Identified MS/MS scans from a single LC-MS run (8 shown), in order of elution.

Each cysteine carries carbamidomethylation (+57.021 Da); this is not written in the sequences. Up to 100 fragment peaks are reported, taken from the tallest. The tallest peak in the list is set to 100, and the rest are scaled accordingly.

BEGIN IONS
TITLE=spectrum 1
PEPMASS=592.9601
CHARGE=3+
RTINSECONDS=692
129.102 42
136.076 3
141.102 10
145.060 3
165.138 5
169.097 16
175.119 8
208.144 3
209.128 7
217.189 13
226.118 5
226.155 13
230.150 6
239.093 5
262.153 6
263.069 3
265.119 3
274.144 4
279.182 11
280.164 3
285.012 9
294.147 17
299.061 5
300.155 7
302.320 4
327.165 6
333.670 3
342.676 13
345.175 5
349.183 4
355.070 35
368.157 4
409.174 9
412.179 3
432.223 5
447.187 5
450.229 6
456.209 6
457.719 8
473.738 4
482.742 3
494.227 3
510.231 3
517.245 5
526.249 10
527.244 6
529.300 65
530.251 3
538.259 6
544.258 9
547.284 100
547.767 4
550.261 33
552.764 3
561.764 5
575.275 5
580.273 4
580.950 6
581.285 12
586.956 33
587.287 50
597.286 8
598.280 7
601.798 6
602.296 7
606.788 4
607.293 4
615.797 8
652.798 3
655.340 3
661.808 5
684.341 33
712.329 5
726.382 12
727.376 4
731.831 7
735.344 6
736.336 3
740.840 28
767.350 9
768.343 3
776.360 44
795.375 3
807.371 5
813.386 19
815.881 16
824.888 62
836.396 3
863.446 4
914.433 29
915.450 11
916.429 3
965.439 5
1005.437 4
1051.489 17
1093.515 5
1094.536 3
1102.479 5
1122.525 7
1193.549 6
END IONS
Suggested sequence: KPAGTEAAHTEHPTSSR (99%)
Mods: none | Formula: C73H117N25O27 | Calculated monoisotopic mass: 1775.8551 Da
Annotation: 175.119 y(1); 262.153 y(2); 349.183 y(3); 450.229 y(4); 547.284 y(5); 274.144 y(5)^2+; 684.341 y(6); 342.676 y(6)^2+; 813.386 y(7); 914.433 y(8); 457.719 y(8)^2+; 1051.489 y(9); 526.249 y(9)^2+; 1122.525 y(10); 561.764 y(10)^2+; 1193.549 y(11); 597.286 y(11)^2+; 661.808 y(12)^2+; 712.329 y(13)^2+; 740.840 y(14)^2+; 494.227 y(14)^3+; 776.360 y(15)^2+; 824.888 y(16)^2+; 550.261 y(16)^3+; 226.155 b(2); 655.340 b(7); 726.382 b(8); 863.446 b(9); 432.223 b(9)^2+; 482.742 b(10)^2+; 1093.515 b(11); 615.797 b(12)^2+; 530.251 y(5)-NH3; 333.670 y(6)-H2O^2+; 795.375 y(7)-H2O; 517.245 y(9)-H2O^2+; 552.764 y(10)-H2O^2+; 652.798 y(12)-H2O^2+; 731.831 y(14)-H2O^2+; 767.350 y(15)-H2O^2+; 815.881 y(16)-H2O^2+; 208.144 b(2)-H2O; 209.128 b(2)-NH3; 279.182 b(3)-H2O; 280.164 b(3)-NH3; 169.097 b(4)-NH3^2+; 473.738 b(10)-H2O^2+; 538.259 b(11)-H2O^2+; 606.788 b(12)-H2O^2+; 586.956 p-H2O^3+; 587.287 p-NH3^3+; 226.118 int(PAG); 327.165 int(PAGT); 368.157 int(HTE); 456.209 int(PAGTE); 527.244 int(PAGTEA); 607.293 b(12)-H2O^2+ isotope

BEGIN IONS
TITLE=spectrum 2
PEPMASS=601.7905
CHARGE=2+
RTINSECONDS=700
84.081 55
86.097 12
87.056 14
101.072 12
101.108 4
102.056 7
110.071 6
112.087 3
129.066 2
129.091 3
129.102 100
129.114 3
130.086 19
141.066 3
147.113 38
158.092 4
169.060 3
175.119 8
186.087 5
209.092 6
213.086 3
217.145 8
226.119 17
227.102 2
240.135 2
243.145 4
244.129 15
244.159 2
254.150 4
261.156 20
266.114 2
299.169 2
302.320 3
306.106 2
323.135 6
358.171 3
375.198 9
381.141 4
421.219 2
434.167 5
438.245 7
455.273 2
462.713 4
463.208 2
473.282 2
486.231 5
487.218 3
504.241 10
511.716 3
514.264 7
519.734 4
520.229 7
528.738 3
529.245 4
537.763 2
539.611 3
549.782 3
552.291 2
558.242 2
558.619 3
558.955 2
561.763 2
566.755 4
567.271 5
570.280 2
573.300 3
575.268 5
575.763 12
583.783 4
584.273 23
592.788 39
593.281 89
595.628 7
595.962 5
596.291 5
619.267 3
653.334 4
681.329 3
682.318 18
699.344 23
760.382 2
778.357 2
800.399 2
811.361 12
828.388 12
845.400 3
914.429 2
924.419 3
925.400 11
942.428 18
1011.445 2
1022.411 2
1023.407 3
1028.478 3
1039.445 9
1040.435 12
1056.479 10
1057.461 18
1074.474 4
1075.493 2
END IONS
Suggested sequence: QGIREDENNK (99%)
Mods: none | Formula: C47H79N17O20 | Calculated monoisotopic mass: 1201.5687 Da
Annotation: 147.113 y(1); 261.156 y(2); 375.198 y(3); 504.241 y(4); 619.267 y(5); 537.763 y(9)^2+; 186.087 b(2); 299.169 b(3); 455.273 b(4); 699.344 b(6); 828.388 b(7); 942.428 b(8); 1056.479 b(9); 528.738 b(9)^2+; 129.102 y(1)-H2O; 130.086 y(1)-NH3; 243.145 y(2)-H2O; 244.129 y(2)-NH3; 358.171 y(3)-NH3; 486.231 y(4)-H2O; 487.218 y(4)-NH3; 529.245 y(9)-NH3^2+; 169.060 b(2)-NH3; 438.245 b(4)-NH3; 681.329 b(6)-H2O; 682.318 b(6)-NH3; 811.361 b(7)-NH3; 924.419 b(8)-H2O; 925.400 b(8)-NH3; 462.713 b(8)-H2O^2+; 463.208 b(8)-NH3^2+; 1039.445 b(9)-NH3; 519.734 b(9)-H2O^2+; 520.229 b(9)-NH3^2+; 101.072 a(1); 158.092 a(2); 914.429 a(8); 1028.478 a(9); 592.788 p-H2O^2+; 593.281 p-NH3^2+; 514.264 int(IRED); 84.081 immonium K-NH3; 86.097 immonium L/I; 87.056 immonium N; 101.108 immonium K; 102.056 immonium E; 112.087 immonium R-NH3; 129.114 immonium R

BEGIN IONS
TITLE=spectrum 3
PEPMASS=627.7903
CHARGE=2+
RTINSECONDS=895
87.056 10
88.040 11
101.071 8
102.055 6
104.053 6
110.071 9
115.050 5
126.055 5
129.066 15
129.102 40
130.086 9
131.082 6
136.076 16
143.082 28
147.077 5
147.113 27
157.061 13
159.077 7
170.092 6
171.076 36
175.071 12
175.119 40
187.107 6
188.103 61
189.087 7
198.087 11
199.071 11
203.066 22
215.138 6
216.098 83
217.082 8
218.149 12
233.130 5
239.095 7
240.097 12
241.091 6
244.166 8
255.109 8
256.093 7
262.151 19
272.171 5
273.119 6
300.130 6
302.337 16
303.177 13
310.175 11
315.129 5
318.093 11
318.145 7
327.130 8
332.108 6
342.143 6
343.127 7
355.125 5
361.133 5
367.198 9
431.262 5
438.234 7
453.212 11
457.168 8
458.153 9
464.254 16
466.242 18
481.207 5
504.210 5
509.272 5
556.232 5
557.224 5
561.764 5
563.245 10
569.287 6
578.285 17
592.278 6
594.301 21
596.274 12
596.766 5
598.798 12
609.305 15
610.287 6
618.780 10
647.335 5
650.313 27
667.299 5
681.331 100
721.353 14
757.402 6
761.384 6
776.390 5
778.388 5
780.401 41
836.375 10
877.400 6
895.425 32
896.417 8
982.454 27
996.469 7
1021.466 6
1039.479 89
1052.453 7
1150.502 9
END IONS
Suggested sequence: NTGSDVSQYQR (99%)
Mods: none | Formula: C50H79N17O21 | Calculated monoisotopic mass: 1253.5636 Da
Annotation: 175.119 y(1); 303.177 y(2); 466.242 y(3); 594.301 y(4); 681.331 y(5); 780.401 y(6); 895.425 y(7); 982.454 y(8); 1039.479 y(9); 216.098 b(2); 273.119 b(3); 1021.466 y(9)-H2O; 561.764 y(10)-H2O^2+; 198.087 b(2)-H2O; 199.071 b(2)-NH3; 255.109 b(3)-H2O; 256.093 b(3)-NH3; 342.143 b(4)-H2O; 343.127 b(4)-NH3; 457.168 b(5)-H2O; 458.153 b(5)-NH3; 556.232 b(6)-H2O; 557.224 b(6)-NH3; 87.056 a(1); 188.103 a(2); 618.780 p-H2O^2+; 131.082 int(TG-CO); 159.077 int(TG); 187.107 int(VS); 361.133 int(TGSD); 88.040 immonium D; 101.071 immonium Q; 136.076 immonium Y
Apparently also in the isolation window: SDDTDAPDYQK (2+, m/z 627.76): 147.113 y(1); 203.066 b(2); 318.093 b(3); 438.234 y(3); 650.313 y(5); 721.353 y(6); 836.375 y(7); 1052.453 y(9)

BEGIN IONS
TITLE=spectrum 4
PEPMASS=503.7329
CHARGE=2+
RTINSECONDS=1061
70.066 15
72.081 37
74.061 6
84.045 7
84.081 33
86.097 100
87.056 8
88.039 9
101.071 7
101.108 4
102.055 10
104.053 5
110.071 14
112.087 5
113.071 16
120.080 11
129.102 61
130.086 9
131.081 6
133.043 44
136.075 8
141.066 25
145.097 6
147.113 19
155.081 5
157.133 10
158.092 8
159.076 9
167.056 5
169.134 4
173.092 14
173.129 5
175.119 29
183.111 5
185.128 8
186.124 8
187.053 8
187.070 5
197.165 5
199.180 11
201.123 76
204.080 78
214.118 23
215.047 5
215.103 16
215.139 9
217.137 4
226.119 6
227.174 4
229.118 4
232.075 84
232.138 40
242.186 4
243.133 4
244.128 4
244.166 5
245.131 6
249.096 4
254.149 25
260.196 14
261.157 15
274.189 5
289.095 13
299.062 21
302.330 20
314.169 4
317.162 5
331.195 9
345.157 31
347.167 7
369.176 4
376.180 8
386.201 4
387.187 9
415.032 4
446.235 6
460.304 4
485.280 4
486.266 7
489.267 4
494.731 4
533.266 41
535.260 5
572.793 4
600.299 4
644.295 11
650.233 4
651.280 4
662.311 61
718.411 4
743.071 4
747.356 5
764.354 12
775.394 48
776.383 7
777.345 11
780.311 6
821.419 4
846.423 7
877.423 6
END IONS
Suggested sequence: CAIESVDGR (99%)
Mods: only the fixed ones | Formula: C39H67N13O16S | Calculated monoisotopic mass: 1005.4549 Da
Annotation: 175.119 y(1); 232.138 y(2); 347.167 y(3); 446.235 y(4); 533.266 y(5); 662.311 y(6); 775.394 y(7); 846.423 y(8); 232.075 b(2); 345.157 b(3); 158.092 y(1)-NH3; 644.295 y(6)-H2O; 133.043 a(1); 204.080 a(2); 317.162 a(3); 494.731 p-H2O^2+; 157.133 int(AI-CO); 185.128 int(AI); 215.103 int(VD); 215.139 int(IE-CO); 243.133 int(IE); 314.169 int(AIE); 72.081 immonium V; 84.045 immonium E-H2O; 86.097 immonium L/I; 88.039 immonium D; 102.055 immonium E; 112.087 immonium R-NH3

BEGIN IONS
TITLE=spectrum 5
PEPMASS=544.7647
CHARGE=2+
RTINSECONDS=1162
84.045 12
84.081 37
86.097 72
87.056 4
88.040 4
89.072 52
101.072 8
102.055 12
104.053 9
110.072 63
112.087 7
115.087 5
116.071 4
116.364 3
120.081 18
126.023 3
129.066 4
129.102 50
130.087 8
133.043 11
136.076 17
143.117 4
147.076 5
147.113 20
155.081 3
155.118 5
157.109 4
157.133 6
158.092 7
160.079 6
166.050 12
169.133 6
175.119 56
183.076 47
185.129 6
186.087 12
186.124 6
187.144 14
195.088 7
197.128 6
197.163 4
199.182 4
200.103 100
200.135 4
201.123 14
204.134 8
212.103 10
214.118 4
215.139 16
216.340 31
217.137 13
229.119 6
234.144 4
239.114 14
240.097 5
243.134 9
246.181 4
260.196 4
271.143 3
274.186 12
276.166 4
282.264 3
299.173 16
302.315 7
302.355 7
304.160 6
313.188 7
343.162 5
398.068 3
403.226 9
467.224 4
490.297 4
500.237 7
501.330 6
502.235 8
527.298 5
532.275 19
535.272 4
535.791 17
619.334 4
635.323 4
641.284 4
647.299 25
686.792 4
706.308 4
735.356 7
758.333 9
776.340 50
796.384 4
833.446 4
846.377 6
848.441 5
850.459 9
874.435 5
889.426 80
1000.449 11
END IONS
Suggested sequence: AQIEDEVER (99%)
Mods: none | Formula: C44H73N13O19 | Calculated monoisotopic mass: 1087.5146 Da
Annotation: 175.119 y(1); 304.160 y(2); 403.226 y(3); 532.275 y(4); 647.299 y(5); 776.340 y(6); 889.426 y(7); 200.103 b(2); 313.188 b(3); 157.109 y(1)-H2O; 158.092 y(1)-NH3; 758.333 y(6)-H2O; 1000.449 y(8)-NH3; 500.237 y(8)-H2O^2+; 183.076 b(2)-NH3; 84.045 immonium E-H2O; 86.097 immonium L/I; 88.040 immonium D; 101.072 immonium Q; 102.055 immonium E; 112.087 immonium R-NH3

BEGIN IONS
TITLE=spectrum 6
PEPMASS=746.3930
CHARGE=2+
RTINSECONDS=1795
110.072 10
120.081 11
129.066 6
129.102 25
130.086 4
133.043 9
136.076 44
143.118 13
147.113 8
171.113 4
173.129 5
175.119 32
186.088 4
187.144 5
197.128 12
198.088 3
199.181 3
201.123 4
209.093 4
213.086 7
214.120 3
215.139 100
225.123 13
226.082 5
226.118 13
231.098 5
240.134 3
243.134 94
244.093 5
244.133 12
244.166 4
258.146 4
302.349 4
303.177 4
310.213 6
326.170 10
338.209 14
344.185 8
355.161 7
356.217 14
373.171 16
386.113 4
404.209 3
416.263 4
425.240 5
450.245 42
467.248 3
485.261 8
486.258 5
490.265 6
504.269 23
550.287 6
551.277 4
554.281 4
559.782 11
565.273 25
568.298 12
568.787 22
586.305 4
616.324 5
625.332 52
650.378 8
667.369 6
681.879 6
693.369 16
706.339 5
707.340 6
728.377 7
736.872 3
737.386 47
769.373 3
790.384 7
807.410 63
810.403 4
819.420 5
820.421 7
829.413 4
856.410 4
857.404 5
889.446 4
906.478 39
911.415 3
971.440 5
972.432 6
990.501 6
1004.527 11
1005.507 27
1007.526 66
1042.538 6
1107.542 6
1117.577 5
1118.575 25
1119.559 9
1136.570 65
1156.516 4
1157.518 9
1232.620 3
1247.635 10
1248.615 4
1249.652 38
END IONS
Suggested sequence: EIIETVNKDFQR (99%)
Mods: none | Formula: C65H106N18O22 | Calculated monoisotopic mass: 1490.7729 Da
Annotation: 175.119 y(1); 303.177 y(2); 450.245 y(3); 565.273 y(4); 693.369 y(5); 807.410 y(6); 404.209 y(6)^2+; 906.478 y(7); 1007.526 y(8); 504.269 y(8)^2+; 1136.570 y(9); 568.787 y(9)^2+; 1249.652 y(10); 625.332 y(10)^2+; 681.879 y(11)^2+; 243.134 b(2); 356.217 b(3); 485.261 b(4); 586.305 b(5); 1042.538 b(9); 790.384 y(6)-NH3; 889.446 y(7)-NH3; 990.501 y(8)-NH3; 559.782 y(9)-H2O^2+; 1232.620 y(10)-NH3; 616.324 y(10)-H2O^2+; 225.123 b(2)-H2O; 338.209 b(3)-H2O; 467.248 b(4)-H2O; 568.298 b(5)-H2O; 667.369 b(6)-H2O; 215.139 a(2); 737.386 p-H2O^2+; 173.129 int(TV-CO); 201.123 int(TV); 213.086 int(ET-H2O); 214.120 int(VN); 231.098 int(ET); 120.081 immonium F

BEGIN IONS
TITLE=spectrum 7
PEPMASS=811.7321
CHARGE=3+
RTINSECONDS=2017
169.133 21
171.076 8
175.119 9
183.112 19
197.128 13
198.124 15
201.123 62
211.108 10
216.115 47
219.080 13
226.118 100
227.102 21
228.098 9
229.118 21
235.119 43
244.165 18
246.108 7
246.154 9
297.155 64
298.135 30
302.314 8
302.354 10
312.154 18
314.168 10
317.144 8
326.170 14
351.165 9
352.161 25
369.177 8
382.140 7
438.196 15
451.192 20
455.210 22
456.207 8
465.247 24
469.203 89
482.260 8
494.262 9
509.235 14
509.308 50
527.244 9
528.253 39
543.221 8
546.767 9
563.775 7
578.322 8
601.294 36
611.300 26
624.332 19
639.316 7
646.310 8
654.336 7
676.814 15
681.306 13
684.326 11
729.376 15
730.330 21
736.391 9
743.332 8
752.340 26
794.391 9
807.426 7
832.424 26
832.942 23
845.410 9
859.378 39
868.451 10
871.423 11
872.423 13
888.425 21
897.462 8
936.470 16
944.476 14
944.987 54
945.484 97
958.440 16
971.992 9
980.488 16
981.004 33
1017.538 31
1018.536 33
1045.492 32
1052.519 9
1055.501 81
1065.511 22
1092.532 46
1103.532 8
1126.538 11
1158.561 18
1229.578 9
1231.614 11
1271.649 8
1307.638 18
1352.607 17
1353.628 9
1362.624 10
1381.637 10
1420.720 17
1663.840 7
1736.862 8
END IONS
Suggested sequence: EVTGSALSTSASLHPPTASAVPHSE (90%)
Mods: none | Formula: C103H165N29O39 | Calculated monoisotopic mass: 2432.1819 Da
Annotation: 469.203 y(4); 639.316 y(6); 1092.532 y(11); 546.767 y(11)^2+; 1229.578 y(12); 794.391 y(16)^2+; 888.425 y(18)^2+; 944.987 y(19)^2+; 980.488 y(20)^2+; 1052.519 y(22)^2+; 229.118 b(2); 451.192 y(4)-H2O; 211.108 b(2)-H2O; 312.154 b(3)-H2O; 369.177 b(4)-H2O; 456.207 b(5)-H2O; 527.244 b(6)-H2O; 1420.720 b(15)-H2O; 845.410 b(18)-H2O^2+; 201.123 a(2); 228.098 int(TGS-H2O); 246.108 int(TGS); 317.144 int(TGSA); 945.484 y(19)^2+ isotope

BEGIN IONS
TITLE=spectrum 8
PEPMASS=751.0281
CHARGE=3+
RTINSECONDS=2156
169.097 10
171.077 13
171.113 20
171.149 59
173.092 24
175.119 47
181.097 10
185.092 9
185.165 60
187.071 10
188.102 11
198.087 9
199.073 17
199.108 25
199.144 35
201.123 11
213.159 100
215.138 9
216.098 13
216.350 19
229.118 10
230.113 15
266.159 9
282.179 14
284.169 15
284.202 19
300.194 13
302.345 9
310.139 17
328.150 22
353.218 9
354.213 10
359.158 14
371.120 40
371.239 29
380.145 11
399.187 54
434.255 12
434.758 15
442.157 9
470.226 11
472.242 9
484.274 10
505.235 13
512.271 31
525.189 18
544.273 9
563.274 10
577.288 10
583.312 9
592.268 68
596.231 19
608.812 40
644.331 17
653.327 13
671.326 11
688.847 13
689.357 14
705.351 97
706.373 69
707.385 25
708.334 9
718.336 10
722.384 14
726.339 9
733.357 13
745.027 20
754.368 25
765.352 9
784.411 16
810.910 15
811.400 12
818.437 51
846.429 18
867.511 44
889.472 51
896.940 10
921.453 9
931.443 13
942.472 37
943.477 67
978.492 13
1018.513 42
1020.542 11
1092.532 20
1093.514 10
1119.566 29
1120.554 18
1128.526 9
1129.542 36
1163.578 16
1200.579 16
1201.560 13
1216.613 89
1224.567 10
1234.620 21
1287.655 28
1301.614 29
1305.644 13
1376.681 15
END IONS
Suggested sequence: QSDGATALMAAAANGHLQCVHK (99%)
Mods: only the fixed ones | Formula: C92H151N31O31S2 | Calculated monoisotopic mass: 2250.0634 Da
Annotation: 284.169 y(2); 671.326 y(5); 784.411 y(6); 978.492 y(8); 1092.532 y(9); 1163.578 y(10); 1234.620 y(11); 1305.644 y(12); 653.327 y(12)^2+; 1376.681 y(13); 688.847 y(13)^2+; 754.368 y(14)^2+; 810.910 y(15)^2+; 846.429 y(16)^2+; 896.940 y(17)^2+; 216.098 b(2); 266.159 y(2)-H2O; 198.087 b(2)-H2O; 199.073 b(2)-NH3; 371.120 b(4)-NH3; 442.157 b(5)-NH3; 726.339 b(8)-H2O; 188.102 a(2); 745.027 p-H2O^3+
Apparently also in the isolation window: VLAPTEAIISTNDR (2+, m/z 750.41): 175.119 y(1); 213.159 b(2); 505.235 y(4); 592.268 y(5); 705.351 y(6); 818.437 y(7); 889.472 y(8); 1018.513 y(9); 1119.566 y(10); 1216.613 y(11); 1287.655 y(12)

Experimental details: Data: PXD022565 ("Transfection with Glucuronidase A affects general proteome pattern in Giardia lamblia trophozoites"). Sample from Giardia duodenalis assemblage B. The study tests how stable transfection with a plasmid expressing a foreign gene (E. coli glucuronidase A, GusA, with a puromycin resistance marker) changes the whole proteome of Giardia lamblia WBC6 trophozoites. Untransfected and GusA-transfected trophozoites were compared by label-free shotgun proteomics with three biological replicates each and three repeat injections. Digestion protease: trypsin. Which instrument and fragmentation? Q Exactive HF and HCD.